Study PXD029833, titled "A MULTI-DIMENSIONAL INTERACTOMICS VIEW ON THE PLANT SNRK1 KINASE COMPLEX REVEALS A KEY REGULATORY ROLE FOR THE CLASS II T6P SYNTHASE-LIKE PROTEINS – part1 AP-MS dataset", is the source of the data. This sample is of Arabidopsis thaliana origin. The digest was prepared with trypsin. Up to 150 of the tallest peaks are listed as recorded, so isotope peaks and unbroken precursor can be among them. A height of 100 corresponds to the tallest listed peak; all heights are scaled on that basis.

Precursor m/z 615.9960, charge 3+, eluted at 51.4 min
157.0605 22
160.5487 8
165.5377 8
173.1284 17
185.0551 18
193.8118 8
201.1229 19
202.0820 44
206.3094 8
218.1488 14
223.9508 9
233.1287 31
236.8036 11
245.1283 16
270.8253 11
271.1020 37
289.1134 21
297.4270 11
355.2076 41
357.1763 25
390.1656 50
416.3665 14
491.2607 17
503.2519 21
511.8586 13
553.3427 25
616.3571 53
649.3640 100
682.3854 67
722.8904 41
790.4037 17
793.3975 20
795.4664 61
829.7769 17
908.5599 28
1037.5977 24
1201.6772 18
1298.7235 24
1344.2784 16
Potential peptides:
* SNSLFPYELLEVVHAK [99%]
Mods: none
Formula: C86H132N20O25
Calculated mass: 1844.9672 Da
Precursor error: -0.6 ppm
Explained intensity: 62%
Bond coverage: 11 of 15
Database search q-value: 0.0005
Residues whose order the peaks leave open: S1-N2, P6-Y7, A15-K16
Identified fragments:
185.06 b2-NH3+
201.12 y2-NH3+
202.08 b2+
218.15 y2+
245.13 internal-FP
271.10 b3-H2O+
289.11 b3+
355.21 y3+
390.17 internal-PYE
503.25 internal-PYEL
553.34 y5+
649.36 y11++
682.39 y6+
722.89 y12++
795.47 y7+
908.56 y8+
1037.60 y9+